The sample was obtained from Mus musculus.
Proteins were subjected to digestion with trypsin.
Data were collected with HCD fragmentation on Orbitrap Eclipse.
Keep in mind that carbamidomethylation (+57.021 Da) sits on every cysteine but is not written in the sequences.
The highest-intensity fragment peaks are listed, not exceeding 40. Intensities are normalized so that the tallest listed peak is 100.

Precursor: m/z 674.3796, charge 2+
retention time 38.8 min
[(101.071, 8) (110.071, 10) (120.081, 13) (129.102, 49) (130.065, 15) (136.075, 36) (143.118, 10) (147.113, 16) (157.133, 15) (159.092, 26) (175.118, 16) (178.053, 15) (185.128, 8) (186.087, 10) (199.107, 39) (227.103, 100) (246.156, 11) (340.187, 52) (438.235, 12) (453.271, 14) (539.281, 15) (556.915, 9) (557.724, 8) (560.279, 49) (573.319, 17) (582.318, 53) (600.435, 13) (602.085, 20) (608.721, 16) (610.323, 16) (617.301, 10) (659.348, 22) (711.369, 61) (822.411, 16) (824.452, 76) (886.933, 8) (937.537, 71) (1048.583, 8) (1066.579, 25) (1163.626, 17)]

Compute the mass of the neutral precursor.
The calculation (m/z − 1.00728) × 2 returns 1346.745 Da.

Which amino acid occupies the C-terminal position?
Lysine [K].

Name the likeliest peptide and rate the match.
LAPEIITATQYK, probability 99%

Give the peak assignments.
imm. Q	101.071
y1-18	129.102
imm. Y	136.075
y1	147.113
a2	157.133
b2	185.128
int(PE-28)	199.107
int(PE)	227.103
int(PEI)	340.187
y3	438.235
int(PEII)	453.271
y4	539.281
y10-18^2+	573.319
y10^2+	582.318
y5	610.323
y6	711.369
y7	824.452
y8	937.537
y9	1066.579
y10	1163.626

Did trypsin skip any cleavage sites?
No site was missed.